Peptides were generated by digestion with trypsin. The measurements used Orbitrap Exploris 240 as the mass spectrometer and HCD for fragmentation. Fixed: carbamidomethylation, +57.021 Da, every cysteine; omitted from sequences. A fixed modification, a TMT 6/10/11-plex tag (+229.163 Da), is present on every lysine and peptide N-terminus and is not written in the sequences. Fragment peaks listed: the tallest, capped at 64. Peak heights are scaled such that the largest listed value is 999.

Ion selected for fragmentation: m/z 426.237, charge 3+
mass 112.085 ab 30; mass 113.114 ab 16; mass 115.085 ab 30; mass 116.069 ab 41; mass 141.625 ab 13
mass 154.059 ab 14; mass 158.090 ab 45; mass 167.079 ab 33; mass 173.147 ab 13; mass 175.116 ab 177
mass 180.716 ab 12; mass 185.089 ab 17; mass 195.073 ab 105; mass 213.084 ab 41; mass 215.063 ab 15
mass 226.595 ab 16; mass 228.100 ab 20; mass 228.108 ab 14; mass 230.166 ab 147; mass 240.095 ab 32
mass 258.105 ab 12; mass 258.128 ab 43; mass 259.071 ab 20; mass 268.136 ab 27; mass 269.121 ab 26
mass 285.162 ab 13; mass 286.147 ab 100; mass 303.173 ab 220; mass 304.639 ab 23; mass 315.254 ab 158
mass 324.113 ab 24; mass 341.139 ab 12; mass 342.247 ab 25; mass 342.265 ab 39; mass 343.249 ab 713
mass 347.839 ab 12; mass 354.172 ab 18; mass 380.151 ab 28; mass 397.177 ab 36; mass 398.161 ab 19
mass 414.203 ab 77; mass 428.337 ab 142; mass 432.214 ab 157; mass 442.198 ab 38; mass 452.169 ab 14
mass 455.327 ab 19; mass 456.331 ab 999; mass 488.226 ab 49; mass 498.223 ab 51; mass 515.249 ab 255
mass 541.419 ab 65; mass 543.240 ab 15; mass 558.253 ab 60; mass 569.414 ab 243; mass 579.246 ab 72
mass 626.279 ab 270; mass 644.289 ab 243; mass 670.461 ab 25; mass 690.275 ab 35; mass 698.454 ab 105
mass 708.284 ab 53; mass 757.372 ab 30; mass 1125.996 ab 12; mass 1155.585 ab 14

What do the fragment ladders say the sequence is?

The precursor ion at m/z 426.237 carries charge 3+, so its neutral mass is 1275.689 Da.

The y series goes from the C-terminus, and its starting value is water plus a proton (19.018):
y1 175.116: +156.098 = R
y2 303.173: +128.057 = Q
y3 432.214: +129.041 = E
y4 579.246: +147.032 = M(+15.99)
y5 708.284: +129.038 = E
Whole peptide (MH+) minus the last y ion: 568.41 = a stretch that the mass alone does not identify

b series from the N-terminal end, starting value H+ (1.007):
b1 343.249: +342.242 = L/I with the terminal +229.16
b2 456.331: +113.082 = L/I
b3 569.414: +113.083 = L/I
b4 698.454: +129.040 = E

The peptide matched here is LLIEM(ox)EQR; its mass is calculated as 1275.706 Da. The ladders do not distinguish L from I.

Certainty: 99%
Fragment annotation:
112.085,immonium R-17
158.090,y(1)-17
175.116,y(1)
230.166,tag ion
240.095,internal EQ-18
258.105,internal EQ
285.162,y(2)-18
286.147,y(2)-17
303.173,y(2)
315.254,a(1)
343.249,b(1)
414.203,y(3)-18
428.337,a(2)
432.214,y(3)
456.331,b(2)
515.249,y(4)-64
541.419,a(3)
569.414,b(3)
579.246,y(4)
644.289,y(5)-64
670.461,a(4)
690.275,y(5)-18
698.454,b(4)
708.284,y(5)
757.372,y(6)-64